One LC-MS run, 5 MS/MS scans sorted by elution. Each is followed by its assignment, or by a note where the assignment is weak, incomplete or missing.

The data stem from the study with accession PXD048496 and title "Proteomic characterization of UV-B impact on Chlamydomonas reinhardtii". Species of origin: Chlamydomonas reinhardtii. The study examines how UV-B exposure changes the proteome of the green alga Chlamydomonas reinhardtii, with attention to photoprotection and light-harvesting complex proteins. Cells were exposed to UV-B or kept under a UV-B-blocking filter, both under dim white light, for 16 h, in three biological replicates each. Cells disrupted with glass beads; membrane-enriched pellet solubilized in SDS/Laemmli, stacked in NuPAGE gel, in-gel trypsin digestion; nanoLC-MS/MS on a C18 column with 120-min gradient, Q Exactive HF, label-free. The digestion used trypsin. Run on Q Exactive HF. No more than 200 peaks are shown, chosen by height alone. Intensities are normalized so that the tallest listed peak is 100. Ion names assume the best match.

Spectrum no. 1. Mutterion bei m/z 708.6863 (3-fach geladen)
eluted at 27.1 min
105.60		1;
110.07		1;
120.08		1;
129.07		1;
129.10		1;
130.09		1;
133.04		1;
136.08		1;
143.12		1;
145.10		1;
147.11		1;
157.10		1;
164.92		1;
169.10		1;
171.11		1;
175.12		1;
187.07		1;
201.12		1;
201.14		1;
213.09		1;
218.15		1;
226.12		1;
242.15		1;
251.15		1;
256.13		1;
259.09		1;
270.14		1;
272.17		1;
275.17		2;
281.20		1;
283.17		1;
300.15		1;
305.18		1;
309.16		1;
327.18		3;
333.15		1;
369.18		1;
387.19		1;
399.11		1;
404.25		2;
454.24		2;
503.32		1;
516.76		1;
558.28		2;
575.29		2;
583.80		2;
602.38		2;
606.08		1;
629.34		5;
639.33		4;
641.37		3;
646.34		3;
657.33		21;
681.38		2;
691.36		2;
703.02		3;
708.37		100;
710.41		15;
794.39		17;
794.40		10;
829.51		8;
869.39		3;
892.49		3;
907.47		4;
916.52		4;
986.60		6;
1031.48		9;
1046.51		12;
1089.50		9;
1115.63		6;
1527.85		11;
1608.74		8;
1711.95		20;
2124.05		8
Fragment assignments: 657.33 -> b5 | 794.40 -> b6 | 1089.50 -> y11 | 1608.74 -> b14 | 2124.05 -> parent | 629.34 -> a5 | 907.47 -> b7 | 639.33 -> b11++ | 703.02 -> parent-NH3+++ | 575.29 -> b10++ | 275.17 -> y3 | 558.28 -> b4 | 454.24 -> b7++ | 110.07 -> H immonium | 129.10 -> y1-H2O | 147.11 -> y1 | 218.15 -> y2 | 242.15 -> int IGA | 201.12 -> y2-NH3 | 130.09 -> y1-NH3 | 133.04 -> C(cam) immonium
Best hit: [Formyl]-MREIVHIQGGQC[Carbamidomethyl]GNQIGAK
Confidence: 0.55
Lower-ranked matches: none close
Precursor neutral mass: 2123.037 Da

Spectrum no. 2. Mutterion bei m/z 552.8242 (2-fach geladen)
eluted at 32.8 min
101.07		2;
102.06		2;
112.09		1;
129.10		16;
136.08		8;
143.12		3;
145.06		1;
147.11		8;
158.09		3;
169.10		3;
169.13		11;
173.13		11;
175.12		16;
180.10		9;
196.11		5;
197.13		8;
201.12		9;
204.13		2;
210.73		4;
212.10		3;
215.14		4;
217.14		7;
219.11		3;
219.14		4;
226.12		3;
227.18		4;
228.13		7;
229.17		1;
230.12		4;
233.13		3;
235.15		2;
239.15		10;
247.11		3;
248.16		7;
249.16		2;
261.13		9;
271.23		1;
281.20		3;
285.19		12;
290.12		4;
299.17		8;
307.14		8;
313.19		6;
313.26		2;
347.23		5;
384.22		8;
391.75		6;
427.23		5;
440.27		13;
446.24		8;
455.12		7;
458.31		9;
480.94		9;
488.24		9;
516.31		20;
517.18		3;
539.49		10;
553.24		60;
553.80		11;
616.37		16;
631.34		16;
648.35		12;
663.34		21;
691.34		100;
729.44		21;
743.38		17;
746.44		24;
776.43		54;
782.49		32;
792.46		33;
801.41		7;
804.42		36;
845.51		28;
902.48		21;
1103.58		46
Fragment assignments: 792.46 -> y7 | 129.10 -> a1 | 285.19 -> a3 | 147.11 -> y1 | 384.22 -> b4 | 248.16 -> y2 | 313.19 -> b3 | 347.23 -> y3 | 196.11 -> b2-H2O | 249.16 -> b5++
Best hit: [Formyl]-KGVAINFVTK
Confidence: 0.15
Lower-ranked matches: K[Formyl]GVAINFVTK (0.10)
Precursor neutral mass: 1103.634 Da

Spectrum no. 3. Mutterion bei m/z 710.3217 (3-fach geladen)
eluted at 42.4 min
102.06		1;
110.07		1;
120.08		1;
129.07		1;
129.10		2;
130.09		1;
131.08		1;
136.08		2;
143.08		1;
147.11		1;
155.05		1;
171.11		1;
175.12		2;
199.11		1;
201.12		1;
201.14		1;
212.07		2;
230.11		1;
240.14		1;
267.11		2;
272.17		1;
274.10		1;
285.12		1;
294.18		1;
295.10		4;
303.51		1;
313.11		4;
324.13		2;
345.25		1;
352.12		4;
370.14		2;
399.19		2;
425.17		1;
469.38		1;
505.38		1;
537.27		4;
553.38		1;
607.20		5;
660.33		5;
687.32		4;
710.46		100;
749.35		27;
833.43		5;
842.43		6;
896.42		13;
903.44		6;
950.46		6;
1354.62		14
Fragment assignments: 749.35 -> y6 | 896.42 -> y7 | 687.32 -> y11++ | 352.12 -> b5-H2O | 537.27 -> y4 | 313.11 -> b4 | 295.10 -> b4-H2O | 129.10 -> y1-H2O | 136.08 -> Y immonium | 212.07 -> b3 | 370.14 -> b5 | 120.08 -> F immonium | 285.12 -> a4 | 294.18 -> y2 | 147.11 -> y1 | 274.10 -> int GES | 201.12 -> int SI | 130.09 -> y1-NH3 | 155.05 -> b2 | 102.06 -> E immonium
Best hit: GN[Ammonia-loss]GTGGESIYGEKFPDENFK
Confidence: 0.70
Lower-ranked matches: none close
Precursor neutral mass: 2127.943 Da

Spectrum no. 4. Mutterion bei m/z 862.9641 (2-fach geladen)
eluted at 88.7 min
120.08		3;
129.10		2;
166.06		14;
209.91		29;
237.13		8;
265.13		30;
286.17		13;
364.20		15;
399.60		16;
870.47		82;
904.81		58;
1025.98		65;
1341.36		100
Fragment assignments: 265.13 -> b2 | 364.20 -> b3 | 166.06 -> b1 | 237.13 -> a2 | 120.08 -> F immonium | 129.10 -> y1-H2O
Best hit: [Formyl]-HVVFGEVVEGLDVVAK
Confidence: 0.40
Lower-ranked matches: none close
Precursor neutral mass: 1723.914 Da

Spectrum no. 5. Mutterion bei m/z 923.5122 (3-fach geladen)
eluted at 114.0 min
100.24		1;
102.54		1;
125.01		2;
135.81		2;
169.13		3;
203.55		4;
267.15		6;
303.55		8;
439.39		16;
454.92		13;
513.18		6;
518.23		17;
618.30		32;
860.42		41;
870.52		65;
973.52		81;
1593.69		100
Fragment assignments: 973.52 -> b9 | 870.52 -> y8 | 860.42 -> b8 | 618.30 -> b6
Best hit: [Formyl]-HAPNAVLEIITNPVNSTVPIAVETLK
Confidence: 0.35
Lower-ranked matches: none close
Precursor neutral mass: 2767.515 Da